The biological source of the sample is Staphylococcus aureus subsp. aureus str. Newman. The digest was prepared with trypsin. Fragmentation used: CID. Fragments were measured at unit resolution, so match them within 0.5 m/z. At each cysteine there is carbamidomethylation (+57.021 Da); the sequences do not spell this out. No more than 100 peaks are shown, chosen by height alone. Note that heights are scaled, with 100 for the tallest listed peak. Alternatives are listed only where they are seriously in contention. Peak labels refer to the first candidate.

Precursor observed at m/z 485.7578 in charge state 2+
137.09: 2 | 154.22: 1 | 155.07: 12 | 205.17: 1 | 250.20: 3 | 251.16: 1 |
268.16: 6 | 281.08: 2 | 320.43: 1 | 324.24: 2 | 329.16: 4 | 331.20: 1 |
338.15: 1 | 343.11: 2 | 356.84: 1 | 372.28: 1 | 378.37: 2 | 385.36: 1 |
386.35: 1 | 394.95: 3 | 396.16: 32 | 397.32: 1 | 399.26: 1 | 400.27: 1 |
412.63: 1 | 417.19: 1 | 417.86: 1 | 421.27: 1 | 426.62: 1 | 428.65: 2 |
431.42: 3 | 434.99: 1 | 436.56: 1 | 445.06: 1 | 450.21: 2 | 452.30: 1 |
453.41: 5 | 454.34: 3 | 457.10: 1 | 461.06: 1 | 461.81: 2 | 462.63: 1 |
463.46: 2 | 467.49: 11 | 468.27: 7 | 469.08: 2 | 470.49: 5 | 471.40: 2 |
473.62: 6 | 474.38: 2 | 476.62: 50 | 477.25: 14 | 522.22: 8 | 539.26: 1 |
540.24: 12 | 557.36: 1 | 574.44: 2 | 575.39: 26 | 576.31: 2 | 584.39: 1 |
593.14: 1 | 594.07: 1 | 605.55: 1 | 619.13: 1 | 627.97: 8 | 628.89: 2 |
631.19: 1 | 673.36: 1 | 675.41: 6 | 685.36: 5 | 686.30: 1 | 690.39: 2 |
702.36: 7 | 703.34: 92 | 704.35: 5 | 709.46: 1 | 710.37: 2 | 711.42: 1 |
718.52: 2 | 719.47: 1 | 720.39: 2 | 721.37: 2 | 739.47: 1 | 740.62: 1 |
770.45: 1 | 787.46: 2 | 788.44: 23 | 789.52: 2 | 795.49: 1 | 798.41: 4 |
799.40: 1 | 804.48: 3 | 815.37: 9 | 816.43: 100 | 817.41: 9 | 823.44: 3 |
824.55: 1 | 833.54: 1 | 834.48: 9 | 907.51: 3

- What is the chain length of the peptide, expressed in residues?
  Its length is 8 residues.

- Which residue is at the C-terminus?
  K (lysine).

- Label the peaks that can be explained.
  y1 = 155.07; y2 = 268.16; y3 = 431.42; y5 = 575.39; y6 = 690.39; y7 = 804.48; b2 = 281.08; b3 = 396.16; b5 = 540.24; b6 = 703.34; b7 = 816.43; y1-H2O = 137.09; y2-H2O = 250.20; b5-H2O = 522.22; b6-H2O = 685.36; b7-H2O = 798.41; a6 = 675.41; a7 = 788.44; p-H2O^2 = 476.62; b3+i = 397.32; y5+i = 576.31; b6+i = 704.35; b7+i = 817.41

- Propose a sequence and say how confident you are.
  R(+10.01)NDGSYIK(+8.01)
Match probability: 99%

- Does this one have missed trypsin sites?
  Missed cleavages: none.

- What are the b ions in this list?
  b2, b3, b5, b6 and b7.